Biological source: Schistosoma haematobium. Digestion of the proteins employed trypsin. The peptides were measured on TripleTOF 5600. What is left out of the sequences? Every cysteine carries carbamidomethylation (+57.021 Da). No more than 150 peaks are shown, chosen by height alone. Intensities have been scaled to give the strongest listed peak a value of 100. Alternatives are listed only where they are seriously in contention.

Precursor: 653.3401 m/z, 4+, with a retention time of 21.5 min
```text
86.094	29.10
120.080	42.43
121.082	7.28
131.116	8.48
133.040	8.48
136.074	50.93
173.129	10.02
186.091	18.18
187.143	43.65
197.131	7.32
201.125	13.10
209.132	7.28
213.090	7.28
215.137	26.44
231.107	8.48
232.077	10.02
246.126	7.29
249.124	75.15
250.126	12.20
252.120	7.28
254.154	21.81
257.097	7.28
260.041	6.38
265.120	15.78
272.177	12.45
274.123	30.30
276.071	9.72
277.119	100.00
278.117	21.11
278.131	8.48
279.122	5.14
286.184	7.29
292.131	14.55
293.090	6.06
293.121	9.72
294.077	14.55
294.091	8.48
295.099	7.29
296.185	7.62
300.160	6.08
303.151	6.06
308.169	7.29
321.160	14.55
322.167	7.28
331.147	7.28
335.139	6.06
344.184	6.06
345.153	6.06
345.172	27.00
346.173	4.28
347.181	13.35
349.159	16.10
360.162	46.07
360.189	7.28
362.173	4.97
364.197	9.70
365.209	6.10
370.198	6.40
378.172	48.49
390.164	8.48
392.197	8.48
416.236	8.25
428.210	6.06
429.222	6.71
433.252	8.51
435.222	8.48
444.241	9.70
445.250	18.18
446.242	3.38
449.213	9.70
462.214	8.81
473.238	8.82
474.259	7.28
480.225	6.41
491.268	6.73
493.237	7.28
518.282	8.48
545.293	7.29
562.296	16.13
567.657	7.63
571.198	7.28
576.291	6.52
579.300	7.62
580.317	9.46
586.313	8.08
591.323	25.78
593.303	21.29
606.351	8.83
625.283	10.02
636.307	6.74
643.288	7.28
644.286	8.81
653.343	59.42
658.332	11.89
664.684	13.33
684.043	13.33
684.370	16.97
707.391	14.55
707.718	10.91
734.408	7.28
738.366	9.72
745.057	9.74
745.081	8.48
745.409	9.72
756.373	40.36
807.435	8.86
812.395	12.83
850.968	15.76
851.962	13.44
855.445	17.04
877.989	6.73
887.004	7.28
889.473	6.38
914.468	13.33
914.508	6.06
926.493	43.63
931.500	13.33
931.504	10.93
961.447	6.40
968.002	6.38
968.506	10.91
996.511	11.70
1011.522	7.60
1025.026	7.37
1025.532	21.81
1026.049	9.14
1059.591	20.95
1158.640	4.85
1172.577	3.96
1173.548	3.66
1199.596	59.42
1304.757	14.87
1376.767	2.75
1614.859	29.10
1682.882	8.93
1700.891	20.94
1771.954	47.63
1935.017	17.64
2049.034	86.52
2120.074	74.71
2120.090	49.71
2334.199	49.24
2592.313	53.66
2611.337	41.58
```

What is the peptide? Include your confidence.
FETLAGGYASGFNHVKPNEYRPR
Match probability: 99%

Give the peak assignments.
277.119 = b2, 2049.034 = y18, 249.124 = a2, 2120.074 = y19, 653.343 = precursor 4+, 2334.199 = y21, 378.172 = b3, 1771.954 = y15, 360.162 = b3-H2O, 120.080 = Imm-F, 278.117 = int. GGY, 1059.591 = y8, 1700.891 = y14, 186.091 = int. AGG, 1935.017 = y16, 562.296 = b5, 349.159 = int. AGGY, 265.120 = int. EY-CO, 292.131 = int. GYA, 664.684 = y17 3+, 914.468 = y7-NH3, 931.500 = y7, 272.177 = y2, 250.126 = a2 iso1, 658.332 = b7-H2O, 996.511 = y17 2+, 968.506 = y16 2+ iso1, 745.057 = y20 3+, 293.121 = int. EY, 1682.882 = y14-H2O, 807.435 = y13 2+, 473.238 = b4-H2O, 1025.026 = y18 2+, 286.184 = int. TLA, 121.082 = Imm-F iso1, 491.268 = b4, 968.002 = y16 2+, 344.184 = int. ETL, 279.122 = int. GGY iso1, 1158.640 = y9

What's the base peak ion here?
It is b2 at m/z 277.119: the first 2 residues (FE), charge 1+.

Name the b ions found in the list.
b2, b3, b4 and b5.

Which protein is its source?
Severin (AG8_2, A0A094ZM00), residues 145 to 167.